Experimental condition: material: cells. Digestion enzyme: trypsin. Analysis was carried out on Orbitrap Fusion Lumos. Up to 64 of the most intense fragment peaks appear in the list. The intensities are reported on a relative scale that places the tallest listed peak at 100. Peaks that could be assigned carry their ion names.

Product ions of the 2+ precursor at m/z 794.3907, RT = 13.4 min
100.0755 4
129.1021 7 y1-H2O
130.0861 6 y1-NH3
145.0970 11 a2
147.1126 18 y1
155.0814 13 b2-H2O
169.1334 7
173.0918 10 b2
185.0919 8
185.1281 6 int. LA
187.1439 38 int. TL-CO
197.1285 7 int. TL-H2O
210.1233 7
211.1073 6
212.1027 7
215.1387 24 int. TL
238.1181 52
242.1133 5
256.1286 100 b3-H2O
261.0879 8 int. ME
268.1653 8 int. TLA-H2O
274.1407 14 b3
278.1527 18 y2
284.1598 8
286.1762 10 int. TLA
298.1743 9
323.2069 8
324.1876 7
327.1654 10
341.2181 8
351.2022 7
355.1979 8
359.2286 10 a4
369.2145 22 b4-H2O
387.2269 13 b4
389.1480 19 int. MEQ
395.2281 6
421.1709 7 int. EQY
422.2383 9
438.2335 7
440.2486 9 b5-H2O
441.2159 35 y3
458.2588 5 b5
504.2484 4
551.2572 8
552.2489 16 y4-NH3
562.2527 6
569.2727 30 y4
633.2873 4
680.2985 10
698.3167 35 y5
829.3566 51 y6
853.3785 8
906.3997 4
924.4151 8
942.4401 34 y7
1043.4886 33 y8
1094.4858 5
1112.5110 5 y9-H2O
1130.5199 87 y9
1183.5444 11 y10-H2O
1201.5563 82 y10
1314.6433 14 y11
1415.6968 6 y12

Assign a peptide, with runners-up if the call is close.
ATTLASTLMEQYMK [99%]